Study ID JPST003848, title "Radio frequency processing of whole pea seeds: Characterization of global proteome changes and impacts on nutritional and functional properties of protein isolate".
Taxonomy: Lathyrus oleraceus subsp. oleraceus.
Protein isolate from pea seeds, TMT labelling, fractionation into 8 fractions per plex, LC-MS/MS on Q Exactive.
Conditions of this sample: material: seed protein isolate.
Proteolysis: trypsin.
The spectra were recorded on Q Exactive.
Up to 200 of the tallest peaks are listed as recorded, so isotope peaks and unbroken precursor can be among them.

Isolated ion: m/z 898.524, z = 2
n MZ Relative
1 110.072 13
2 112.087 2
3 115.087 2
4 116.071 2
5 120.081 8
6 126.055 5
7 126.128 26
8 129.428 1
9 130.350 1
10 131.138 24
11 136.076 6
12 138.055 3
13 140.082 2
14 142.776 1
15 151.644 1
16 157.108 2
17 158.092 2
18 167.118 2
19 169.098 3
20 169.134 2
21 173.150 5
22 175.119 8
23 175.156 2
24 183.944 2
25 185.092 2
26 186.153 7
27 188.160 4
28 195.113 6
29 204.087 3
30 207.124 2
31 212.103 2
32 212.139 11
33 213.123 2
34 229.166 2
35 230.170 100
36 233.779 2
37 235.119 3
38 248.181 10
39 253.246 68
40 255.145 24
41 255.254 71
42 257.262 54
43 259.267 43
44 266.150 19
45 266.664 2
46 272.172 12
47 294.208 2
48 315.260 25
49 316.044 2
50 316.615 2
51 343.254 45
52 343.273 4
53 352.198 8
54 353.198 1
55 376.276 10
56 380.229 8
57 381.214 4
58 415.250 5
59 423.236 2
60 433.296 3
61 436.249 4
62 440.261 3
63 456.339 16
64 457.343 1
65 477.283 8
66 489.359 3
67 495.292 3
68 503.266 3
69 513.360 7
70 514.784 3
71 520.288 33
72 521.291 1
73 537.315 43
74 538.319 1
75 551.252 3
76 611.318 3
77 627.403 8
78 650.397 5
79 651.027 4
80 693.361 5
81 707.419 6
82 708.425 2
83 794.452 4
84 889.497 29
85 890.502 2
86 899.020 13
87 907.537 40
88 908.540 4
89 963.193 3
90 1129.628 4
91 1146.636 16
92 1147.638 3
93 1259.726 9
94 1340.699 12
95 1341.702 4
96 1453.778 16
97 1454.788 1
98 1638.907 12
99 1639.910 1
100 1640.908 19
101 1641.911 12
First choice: (tmt)-LLGNFDLSGIPPAPR [90%]
Modified residues: a TMT 6/10/11-plex tag on the N-terminus
Elemental formula: C80[13C]4H135N20[15N]O22
Calculated monoisotopic mass: 1795.0195 Da
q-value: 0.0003
Organism: Pisum sativum
Observed mass: 1795.033 Da
Order taken from the database: F5-D6, P12-A13
Peak identities:
230.170	tag ion
343.254	b1
537.315	y5
907.537	y9
520.288	y5-NH3
889.497	b6
126.128	tag reporter
315.260	a1
255.145	y2-NH3
131.138	tag reporter
266.150	PPA internal
1453.778	y14
1146.636	b9
456.339	b2
1340.699	y13
272.172	y2
1259.726	b10
175.119	y1
627.403	b4
120.081	imm F
513.360	b3
707.419	y7
650.397	y6
908.540	y9 isotope
794.452	y8
1341.702	y13 isotope
440.261	y4
1147.638	b9 isotope
708.425	y7 isotope
423.236	y4-NH3
112.087	imm R-NH3
158.092	y1-NH3
890.502	b6 isotope
157.108	y1-H2O
521.291	y5-NH3 isotope
1454.788	y14 isotope
538.319	y5 isotope
457.343	b2 isotope